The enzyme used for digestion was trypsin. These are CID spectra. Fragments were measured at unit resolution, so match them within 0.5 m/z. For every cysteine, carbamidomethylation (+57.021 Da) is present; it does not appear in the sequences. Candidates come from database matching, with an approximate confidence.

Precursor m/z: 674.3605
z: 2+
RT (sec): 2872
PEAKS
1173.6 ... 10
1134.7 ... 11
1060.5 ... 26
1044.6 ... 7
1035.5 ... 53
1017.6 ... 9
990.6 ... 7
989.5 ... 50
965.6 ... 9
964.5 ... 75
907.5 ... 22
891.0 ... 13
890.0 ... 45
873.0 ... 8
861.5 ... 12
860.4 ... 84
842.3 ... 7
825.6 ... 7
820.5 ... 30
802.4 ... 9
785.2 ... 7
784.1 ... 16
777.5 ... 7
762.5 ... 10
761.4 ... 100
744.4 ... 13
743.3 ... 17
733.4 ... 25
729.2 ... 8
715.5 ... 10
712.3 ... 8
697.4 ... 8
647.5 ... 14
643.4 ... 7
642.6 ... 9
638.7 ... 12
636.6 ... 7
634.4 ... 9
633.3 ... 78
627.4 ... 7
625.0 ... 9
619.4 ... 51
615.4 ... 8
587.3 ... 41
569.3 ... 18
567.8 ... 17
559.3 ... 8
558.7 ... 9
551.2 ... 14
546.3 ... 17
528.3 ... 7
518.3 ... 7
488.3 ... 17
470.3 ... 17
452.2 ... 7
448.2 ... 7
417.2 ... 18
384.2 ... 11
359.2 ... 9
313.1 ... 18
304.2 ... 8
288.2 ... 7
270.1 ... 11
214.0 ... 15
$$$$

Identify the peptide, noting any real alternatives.
VNVAGSSNPFLSR, probability 90%

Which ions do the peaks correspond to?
[(619.4, "y5"), (733.4, "y6"), (820.5, "y7"), (907.5, "y8"), (964.5, "y9"), (1035.5, "y10"), (518.3, "y10(2+)"), (1134.7, "y11"), (567.8, "y11(2+)"), (625.0, "y12(2+)"), (214.0, "b2"), (313.1, "b3"), (384.2, "b4"), (528.3, "b6"), (615.4, "b7"), (1173.6, "b12"), (802.4, "y7-H2O"), (712.3, "b8-NH3"), (965.6, "y9 13C")]

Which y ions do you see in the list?
y5, y6, y7, y8, y9, y10, y11 and y12.

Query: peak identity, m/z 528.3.
At m/z 528.3: b6, corresponding to the first 6 residues (VNVAGS), charge 1+.

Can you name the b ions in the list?
b2, b3, b4, b6, b7 and b12.